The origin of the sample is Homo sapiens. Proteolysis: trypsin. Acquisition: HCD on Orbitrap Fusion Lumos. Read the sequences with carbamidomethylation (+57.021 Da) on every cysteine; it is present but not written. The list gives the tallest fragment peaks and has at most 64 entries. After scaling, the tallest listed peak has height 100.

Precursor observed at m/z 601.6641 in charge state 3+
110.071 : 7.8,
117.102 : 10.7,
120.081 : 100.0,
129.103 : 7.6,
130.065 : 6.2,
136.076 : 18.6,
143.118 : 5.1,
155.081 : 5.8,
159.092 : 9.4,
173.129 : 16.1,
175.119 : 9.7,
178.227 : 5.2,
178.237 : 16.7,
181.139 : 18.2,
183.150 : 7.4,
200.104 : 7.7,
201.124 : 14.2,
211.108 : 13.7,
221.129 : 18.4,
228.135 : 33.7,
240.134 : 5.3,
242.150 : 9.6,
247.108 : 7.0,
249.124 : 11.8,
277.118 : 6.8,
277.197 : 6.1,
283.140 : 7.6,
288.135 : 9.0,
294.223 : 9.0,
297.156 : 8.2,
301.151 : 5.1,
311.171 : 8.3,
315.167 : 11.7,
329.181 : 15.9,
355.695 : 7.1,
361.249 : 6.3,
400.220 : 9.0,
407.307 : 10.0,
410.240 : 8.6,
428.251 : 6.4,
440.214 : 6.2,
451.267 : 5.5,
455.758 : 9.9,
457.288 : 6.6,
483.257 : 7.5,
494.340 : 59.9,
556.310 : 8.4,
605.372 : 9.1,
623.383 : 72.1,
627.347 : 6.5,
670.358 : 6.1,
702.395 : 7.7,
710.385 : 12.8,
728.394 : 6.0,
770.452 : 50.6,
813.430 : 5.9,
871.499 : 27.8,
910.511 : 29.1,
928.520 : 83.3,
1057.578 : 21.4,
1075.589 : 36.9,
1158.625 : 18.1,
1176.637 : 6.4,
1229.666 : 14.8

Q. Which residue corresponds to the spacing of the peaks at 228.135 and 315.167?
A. Gap 87.032: serine (S), residue mass 87.032.

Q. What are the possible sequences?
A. VQSLQATFGTFESILR(+6.02)
Certainty: very high

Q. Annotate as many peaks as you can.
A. 181.139: y1; 294.223: y2; 407.307: y3; 494.340: y4; 623.383: y5; 770.452: y6; 871.499: y7; 928.520: y8; 1075.589: y9; 1176.637: y10; 228.135: b2; 315.167: b3; 428.251: b4; 556.310: b5; 627.347: b6; 728.394: b7; 277.197: y2-NH3; 605.372: y5-H2O; 910.511: y8-H2O; 455.758: y8-H2O^2; 1057.578: y9-H2O; 1158.625: y10-H2O; 1229.666: y11-H2O; 211.108: b2-NH3; 297.156: b3-H2O; 410.240: b4-H2O; 710.385: b7-H2O; 173.129: int. SL-CO; 200.104: int. QA; 201.124: int. SL; 221.129: int. TF-CO; 242.150: int. LQ; 249.124: int. TF; 277.118: int. FE; 283.140: int. QAT-H2O; 301.151: int. QAT; 311.171: int. QSL-H2O; 329.181: int. QSL; 400.220: int. SLQA; 120.081: immonium F

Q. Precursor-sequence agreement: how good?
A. A theoretical m/z of 601.6629 puts the error at +1.9 ppm.

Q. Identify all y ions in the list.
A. y1, y2, y3, y4, y5, y6, y7, y8, y9 and y10.

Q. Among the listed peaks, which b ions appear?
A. b2, b3, b4, b5, b6 and b7.

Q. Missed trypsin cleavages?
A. The peptide contains none.